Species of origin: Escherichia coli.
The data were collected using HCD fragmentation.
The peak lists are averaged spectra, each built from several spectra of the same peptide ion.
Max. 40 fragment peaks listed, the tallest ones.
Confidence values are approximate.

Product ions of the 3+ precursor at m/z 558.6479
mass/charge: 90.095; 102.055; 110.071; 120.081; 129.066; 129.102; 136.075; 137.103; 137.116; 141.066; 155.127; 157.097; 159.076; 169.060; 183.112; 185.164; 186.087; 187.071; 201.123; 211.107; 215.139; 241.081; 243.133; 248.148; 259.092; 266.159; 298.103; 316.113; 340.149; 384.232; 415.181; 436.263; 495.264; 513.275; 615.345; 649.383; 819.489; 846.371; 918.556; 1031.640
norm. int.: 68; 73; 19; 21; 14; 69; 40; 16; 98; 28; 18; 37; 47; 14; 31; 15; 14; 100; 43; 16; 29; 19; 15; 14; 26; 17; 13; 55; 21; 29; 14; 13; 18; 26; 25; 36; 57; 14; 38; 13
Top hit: VGEEVEIVGIK[Label:13C(6)15N(2)]ETQK[Label:13C(6)15N(2)] (almost certain, 99%)
PTMs: a heavy SILAC label on K11 and a heavy SILAC label on K15
Monoisotopic mass: 1672.9218 Da
Explained peaks:
mz,ion
102.055,immonium E
129.102,a2
137.116,y1-18
155.127,y1
157.097,b2
266.159,y2-17
298.103,internal GEE-18
316.113,internal GEE
384.232,y3
415.181,b4
436.263,internal GIK[Label:13C(6)15N(2)]E
495.264,y4-18
513.275,y4
649.383,y5
819.489,y7
918.556,y8
1031.640,y9